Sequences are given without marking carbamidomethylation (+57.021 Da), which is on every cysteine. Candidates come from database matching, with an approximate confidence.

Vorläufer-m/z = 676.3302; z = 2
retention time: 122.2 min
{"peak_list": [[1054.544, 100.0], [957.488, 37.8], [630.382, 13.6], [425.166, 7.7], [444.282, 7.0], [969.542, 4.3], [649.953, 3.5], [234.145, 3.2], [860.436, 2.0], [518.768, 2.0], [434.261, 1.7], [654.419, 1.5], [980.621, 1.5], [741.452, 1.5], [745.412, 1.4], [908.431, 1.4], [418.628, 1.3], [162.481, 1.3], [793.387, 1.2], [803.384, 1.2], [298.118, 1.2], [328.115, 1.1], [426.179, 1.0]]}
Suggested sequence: (-17.03)-QWPPDDPVSLSK
Estimated confidence: very strong, 99%
PTMs: cyclisation to pyroglutamate on the N-terminus | Theoretical neutral mass: 1350.6456 Da | Matched intensity: 87% | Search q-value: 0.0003 | Source protein: Rho GTPase-activating protein 1-like (LOC113051460, A0A6P6KFY1) | Residues: 33-44 | Order not fixed by the main ion series: Q1-W2, P7-V8, S9-L10, S11-K12
Peak assignments: y10 at 1054.544, y9 at 957.488, y6 at 630.382, internal PPDD at 425.166, y2 at 234.145, y8 at 860.436, y10-H2O^2 at 518.768, y4 at 434.261, y7 at 745.412, b2 at 298.118, internal PDD at 328.115

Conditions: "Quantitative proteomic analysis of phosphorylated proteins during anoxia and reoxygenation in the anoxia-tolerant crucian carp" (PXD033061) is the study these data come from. Organism: Carassius carassius. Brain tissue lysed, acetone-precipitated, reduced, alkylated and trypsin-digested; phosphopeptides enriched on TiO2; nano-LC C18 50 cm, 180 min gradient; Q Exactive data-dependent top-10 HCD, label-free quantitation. Conditions of this sample: material: brain; extract: phosphopeptides (TiO2 enrichment). Enzyme used for proteolysis: trypsin. Spectra were acquired on Q Exactive.